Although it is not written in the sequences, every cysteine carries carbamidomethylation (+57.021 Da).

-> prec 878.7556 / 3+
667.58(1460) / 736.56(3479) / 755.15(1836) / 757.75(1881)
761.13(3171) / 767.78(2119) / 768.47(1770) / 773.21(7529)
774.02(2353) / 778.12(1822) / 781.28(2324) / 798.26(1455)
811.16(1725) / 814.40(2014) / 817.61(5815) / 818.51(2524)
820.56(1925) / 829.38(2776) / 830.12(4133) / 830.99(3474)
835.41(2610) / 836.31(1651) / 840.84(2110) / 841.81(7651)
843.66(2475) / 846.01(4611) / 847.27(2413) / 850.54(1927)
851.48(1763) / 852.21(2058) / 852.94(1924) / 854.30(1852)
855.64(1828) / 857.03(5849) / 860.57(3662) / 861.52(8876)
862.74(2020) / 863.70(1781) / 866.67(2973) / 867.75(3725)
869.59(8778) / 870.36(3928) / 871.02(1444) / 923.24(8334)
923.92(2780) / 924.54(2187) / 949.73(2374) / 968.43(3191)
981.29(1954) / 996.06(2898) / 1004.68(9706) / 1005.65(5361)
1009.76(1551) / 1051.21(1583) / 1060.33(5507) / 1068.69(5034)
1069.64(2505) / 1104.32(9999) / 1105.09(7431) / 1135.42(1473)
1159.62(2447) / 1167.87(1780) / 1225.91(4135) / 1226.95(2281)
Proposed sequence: IADQAQYNQMHMLSNKSASQNVR
Certainty: firm
Calculated mass: 2633.2439 Da | Mass error: +0.4 ppm | Explained intensity: 25% | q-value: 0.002 | Organism: Borreliella burgdorferi | Observed mass: 2633.245 Da | Residues the ladder does not order: I1-A2, D3-Q4, N8-S17, A18-S19, Q20-R23
Assignments:
m/z 923.24: y16(2+)
m/z 1004.68: y17(2+)
m/z 1068.69: y18(2+)
m/z 1104.32: y19(2+)
m/z 1225.91: y21(2+)
m/z 817.61: y21(3+)
m/z 981.29: b17(2+)
m/z 1060.33: b19(2+)
m/z 736.56: y13(2+) or y19(3+)

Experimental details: Origin (species): Borreliella burgdorferi. Experimental condition: run type: fraction series; strain: B31-5A4; material: cell lysate; medium: BSK-II medium; extract: glycerol gradient 10-40% fraction; fraction: fraction 2. Enzyme: trypsin. Spectra from LTQ Orbitrap Velos, fragmentation method CID. Expect fragment mass errors of up to 0.5 m/z.